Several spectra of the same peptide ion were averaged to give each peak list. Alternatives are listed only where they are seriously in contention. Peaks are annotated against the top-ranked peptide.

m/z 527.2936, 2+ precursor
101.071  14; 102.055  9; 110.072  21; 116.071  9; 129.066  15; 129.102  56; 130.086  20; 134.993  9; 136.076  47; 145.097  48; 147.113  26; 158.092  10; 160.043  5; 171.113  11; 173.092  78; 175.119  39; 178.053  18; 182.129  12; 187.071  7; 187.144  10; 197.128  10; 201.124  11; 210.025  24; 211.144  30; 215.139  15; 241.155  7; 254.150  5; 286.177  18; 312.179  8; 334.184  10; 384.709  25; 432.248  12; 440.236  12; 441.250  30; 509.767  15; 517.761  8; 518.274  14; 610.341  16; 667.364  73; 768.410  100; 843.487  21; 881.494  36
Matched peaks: y1 +R (175.119) | y2 +H (312.179) | y3 +Q (440.236) | y5 +GL (610.341) | y6 +G (667.364) | y6++ (334.184) | y7 +T (768.410) | y7++ (384.709) | y8 +L (881.494) | y8++ (441.250) | b2 +TA (173.092) | b3 +L (286.177) | y1-NH3 (158.092) | y8-H2O++ (432.248) | a2 (145.097) | internal-GL (171.113) | internal-LT-CO (187.144) | internal-LT-H2O (197.128) | internal-LT (215.139) | imm(Q) (101.071) | imm(H) (110.072)
Peptide: TALTGGLQHR
Estimated probability: 99%
PTMs: none; Formula: C44H76N16O14; Calculated mass: 1052.5727 Da; Matched intensity: 62%; Bond coverage: 7 of 9

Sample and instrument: The biological source of the sample is Escherichia coli. The experiment used HCD for fragmentation.